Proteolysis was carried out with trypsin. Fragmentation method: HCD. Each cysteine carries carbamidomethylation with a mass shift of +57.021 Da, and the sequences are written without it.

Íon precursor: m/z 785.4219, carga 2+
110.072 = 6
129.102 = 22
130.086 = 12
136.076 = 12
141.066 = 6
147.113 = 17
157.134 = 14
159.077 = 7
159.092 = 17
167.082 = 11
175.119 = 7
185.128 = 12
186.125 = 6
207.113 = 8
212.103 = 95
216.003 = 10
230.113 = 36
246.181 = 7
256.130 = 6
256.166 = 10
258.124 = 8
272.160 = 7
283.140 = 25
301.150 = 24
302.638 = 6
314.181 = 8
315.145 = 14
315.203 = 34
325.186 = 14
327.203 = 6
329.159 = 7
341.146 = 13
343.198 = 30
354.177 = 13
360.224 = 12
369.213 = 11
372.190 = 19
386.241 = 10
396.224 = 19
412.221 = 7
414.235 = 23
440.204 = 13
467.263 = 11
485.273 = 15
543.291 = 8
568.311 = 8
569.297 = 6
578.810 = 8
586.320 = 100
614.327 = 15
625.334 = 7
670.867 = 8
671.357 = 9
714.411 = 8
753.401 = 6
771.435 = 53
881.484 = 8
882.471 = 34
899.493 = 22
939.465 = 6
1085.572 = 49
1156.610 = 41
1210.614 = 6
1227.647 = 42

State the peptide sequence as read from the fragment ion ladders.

The precursor, m/z 785.4219 with charge state 2+, has neutral mass 1568.829 Da.

The y series goes from the C-terminus, and its starting value is water plus a proton (19.018):
y1 147.113: +128.095 = K
y2 246.181: +99.068 = V
y3 360.224: +114.043 = N
y5 586.320: +226.096 = a gap that could be E + P
y6 714.411: +128.091 = K
y7 771.435: +57.024 = G
y8 899.493: +128.058 = Q
y9 1085.572: +186.079 = W
y10 1156.610: +71.038 = A
y11 1227.647: +71.037 = A
Intact peptide (MH+) less the final y ion: 342.19 = a gap that could be R + W

b-ion series, N-terminus onward, starting at 1.007 (a proton):
b2 159.077: +158.070 = a gap that could be A + S, or G + T
b3 230.113: +71.036 = A
b4 343.198: +113.085 = L/I
b5 414.235: +71.037 = A
b6 485.273: +71.038 = A
b7 671.357: +186.084 = W
b? 1210.614: +539.257 = a gap, left open
Whole peptide (MH+, less water) minus the last b ion: 341.21 = a gap, left open

That gives (158.070 Da)ALAAWQGK(226.096 Da)NVK; these steps do not settle the rest. Each L may be isoleucine.

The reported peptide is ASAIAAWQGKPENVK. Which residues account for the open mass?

Gap 158.070 -> AS (158.069)
Gap 226.096 -> PE (226.095)
The peptide's calculated mass is 1568.831 Da.

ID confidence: 99%
Annotation:
129.102,y(1)-H2O
130.086,y(1)-NH3
141.066,b(2)-H2O
147.113,y(1)
157.134,AI-CO internal
159.077,b(2)
159.092,immonium W
185.128,AI internal
186.125,GK internal
212.103,b(3)-H2O
230.113,b(3)
246.181,y(2)
256.166,AIA internal
258.124,AW internal
272.160,SAI internal
314.181,QGK internal
315.145,WQ internal
315.203,a(4)
325.186,b(4)-H2O
327.203,AIAA internal
329.159,AAW internal
341.146,PEN internal
343.198,b(4)
360.224,y(3)
386.241,a(5)
396.224,b(5)-H2O
412.221,GKPE internal
414.235,b(5)
467.263,b(6)-H2O
485.273,b(6)
543.291,y(9)++
568.311,y(5)-H2O
569.297,y(5)-NH3
578.810,y(10)++
586.320,y(5)
614.327,y(11)++
670.867,y(12)++
671.357,b(7)
714.411,y(6)
771.435,y(7)
881.484,y(8)-H2O
882.471,y(8)-NH3
899.493,y(8)
1085.572,y(9)
1156.610,y(10)
1210.614,b(12)
1227.647,y(11)